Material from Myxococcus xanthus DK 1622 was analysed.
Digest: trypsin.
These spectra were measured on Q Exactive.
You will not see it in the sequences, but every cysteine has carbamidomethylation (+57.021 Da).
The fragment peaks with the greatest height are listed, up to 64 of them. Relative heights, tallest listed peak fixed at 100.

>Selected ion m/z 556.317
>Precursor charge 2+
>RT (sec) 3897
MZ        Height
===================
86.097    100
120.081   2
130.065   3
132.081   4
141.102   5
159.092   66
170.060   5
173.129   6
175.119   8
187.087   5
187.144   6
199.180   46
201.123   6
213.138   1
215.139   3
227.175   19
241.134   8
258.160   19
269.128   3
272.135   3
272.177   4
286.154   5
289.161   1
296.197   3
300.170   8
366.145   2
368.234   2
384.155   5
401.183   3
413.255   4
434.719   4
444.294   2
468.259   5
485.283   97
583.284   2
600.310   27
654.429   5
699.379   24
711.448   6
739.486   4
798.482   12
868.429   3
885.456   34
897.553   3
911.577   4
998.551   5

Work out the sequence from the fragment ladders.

Given a precursor m/z of 556.317 and a charge of 2+, the neutral mass equals 1110.619 Da.

The y ions, taken from the C-terminus, build up from water plus a proton (19.018):
y1 175.119: +156.101 = R
y2 289.161: +114.042 = N
y4 485.283: +196.122 = a gap that fits P + V (order open)
y5 600.310: +115.027 = D
y6 699.379: +99.069 = V
y7 885.456: +186.077 = W
y8 998.551: +113.095 = L/I
Gap from the last y ion to MH+: 113.08 = L/I

Here is the b series, read from the N-terminus and starting from a proton (1.007):
b2 227.175: +226.168 = a mass that would fit L/I + L/I
b3 413.255: +186.080 = W

Partial sequence: LLWVD{196.122}NR. Mass does not tell L from I, so L stands for either.

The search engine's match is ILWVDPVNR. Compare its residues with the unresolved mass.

The gap of 196.122 is PV, calculated 196.121.
The peptide's calculated mass is 1110.619 Da.

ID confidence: confident, 99%
Ions assigned: 86.097 -> imm(L/I) | 159.092 -> imm(W) | 175.119 -> y1+ | 199.180 -> a2+ | 227.175 -> b2+ | 258.160 -> WV-CO internal | 272.135 -> y2-NH3+ | 272.177 -> LW-CO internal | 286.154 -> WV internal | 289.161 -> y2+ | 300.170 -> LW internal | 401.183 -> WVD internal | 413.255 -> b3+ | 434.719 -> y7-NH3++ | 468.259 -> y4-NH3+ | 485.283 -> y4+ | 583.284 -> y5-NH3+ | 600.310 -> y5+ | 699.379 -> y6+ | 868.429 -> y7-NH3+ | 885.456 -> y7+ | 998.551 -> y8+